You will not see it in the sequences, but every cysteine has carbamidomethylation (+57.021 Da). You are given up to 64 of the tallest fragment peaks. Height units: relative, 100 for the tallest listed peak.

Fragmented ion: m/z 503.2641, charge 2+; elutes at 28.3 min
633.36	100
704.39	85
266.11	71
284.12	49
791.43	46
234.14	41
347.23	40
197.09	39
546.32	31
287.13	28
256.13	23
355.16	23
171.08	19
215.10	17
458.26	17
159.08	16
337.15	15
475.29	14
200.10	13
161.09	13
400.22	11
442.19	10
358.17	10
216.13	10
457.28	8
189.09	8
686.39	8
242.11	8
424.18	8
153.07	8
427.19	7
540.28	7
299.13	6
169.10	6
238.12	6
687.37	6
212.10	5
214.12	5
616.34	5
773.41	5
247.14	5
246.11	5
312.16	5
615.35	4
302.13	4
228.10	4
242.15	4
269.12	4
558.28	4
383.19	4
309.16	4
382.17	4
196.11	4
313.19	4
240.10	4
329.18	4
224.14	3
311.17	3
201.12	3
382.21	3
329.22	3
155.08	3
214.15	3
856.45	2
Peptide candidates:
1. [Acetyl]-ATSASAQLSK	very high
Modifications: acetylation on the N-terminus
Matched intensity: 75%
Bond coverage: 7 of 9
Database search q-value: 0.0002
Order taken from the database: A1-T2, S9-K10
Fragment ions:
ion	m/z
y6	633.36
y7	704.39
b3-H2O	284.12
y8	791.43
y2	234.14
y3	347.23
b2-H2O	197.09
y5	546.32
int SAQ	287.13
b4-H2O	355.16
int TS-H2O	171.08
b2	215.10
y4-NH3	458.26
int SA	159.08
y4	475.29
int AQ	200.10
int TS-CO	161.09
b5-H2O	442.19
int ASAQ	358.17
y2-H2O	216.13
y4-H2O	457.28
int TS	189.09
y7-H2O	686.39
y7-NH3	687.37
y8-H2O	773.41
int SAS	246.11
y6-H2O	615.35
b3	302.13
int SAS-H2O	228.10
int QL	242.15
int SAQ-H2O	269.12
int AQL	313.19
int QLS	329.18
int QLS-H2O	311.17
int LS	201.12
y3-H2O	329.22
int QL-CO	214.15

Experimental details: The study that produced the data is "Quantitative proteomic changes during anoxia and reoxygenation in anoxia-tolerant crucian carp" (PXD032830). Experimental condition: organism: Carassius carassius. The peptides come from proteins digested with trypsin. The mass spectrometer was Q Exactive.